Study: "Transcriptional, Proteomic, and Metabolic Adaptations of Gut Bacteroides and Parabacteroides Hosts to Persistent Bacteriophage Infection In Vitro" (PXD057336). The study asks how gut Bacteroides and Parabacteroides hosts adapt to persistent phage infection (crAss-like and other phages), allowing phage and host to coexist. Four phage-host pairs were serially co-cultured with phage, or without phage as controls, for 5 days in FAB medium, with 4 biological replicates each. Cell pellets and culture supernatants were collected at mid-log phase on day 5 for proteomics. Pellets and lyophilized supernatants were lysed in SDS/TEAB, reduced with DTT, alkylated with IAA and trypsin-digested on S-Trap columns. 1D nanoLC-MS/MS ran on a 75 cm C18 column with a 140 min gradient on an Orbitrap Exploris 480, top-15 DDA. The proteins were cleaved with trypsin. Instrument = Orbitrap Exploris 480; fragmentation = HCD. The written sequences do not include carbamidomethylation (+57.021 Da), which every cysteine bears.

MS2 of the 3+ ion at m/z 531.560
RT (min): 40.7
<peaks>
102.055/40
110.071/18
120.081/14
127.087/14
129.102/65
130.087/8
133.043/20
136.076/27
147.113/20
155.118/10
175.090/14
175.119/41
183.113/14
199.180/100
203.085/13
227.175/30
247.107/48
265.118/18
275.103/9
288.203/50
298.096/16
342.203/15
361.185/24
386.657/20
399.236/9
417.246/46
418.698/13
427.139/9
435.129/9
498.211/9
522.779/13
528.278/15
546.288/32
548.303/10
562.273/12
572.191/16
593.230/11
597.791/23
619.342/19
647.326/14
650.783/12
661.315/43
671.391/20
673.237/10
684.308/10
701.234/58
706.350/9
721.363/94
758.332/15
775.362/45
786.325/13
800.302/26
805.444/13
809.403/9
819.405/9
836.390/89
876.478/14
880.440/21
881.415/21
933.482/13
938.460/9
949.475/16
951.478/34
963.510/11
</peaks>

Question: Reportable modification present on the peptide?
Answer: None to report.

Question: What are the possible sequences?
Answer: {"EYCHEVNDEELR": "99%"}

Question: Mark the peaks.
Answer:
m/z 102.055: a1
m/z 110.071: H immonium
m/z 133.043: C(cam) immonium
m/z 136.076: Y immonium
m/z 175.119: y1
m/z 265.118: a2
m/z 275.103: b2-H2O
m/z 288.203: y2
m/z 399.236: y3-H2O
m/z 417.246: y3
m/z 427.139: int(CHE)
m/z 435.129: b3-H2O
m/z 528.278: y4-H2O
m/z 546.288: y4
m/z 572.191: b4-H2O
m/z 650.783: y10^2
m/z 661.315: y5
m/z 701.234: b5-H2O
m/z 758.332: y6-NH3
m/z 775.362: y6
m/z 800.302: b6-H2O
Probably co-isolated: VSASVAGSGSIK [z=2] - y1 147.113, y6 548.303, y7 619.342, y9 805.444, y10 876.478, y11 963.510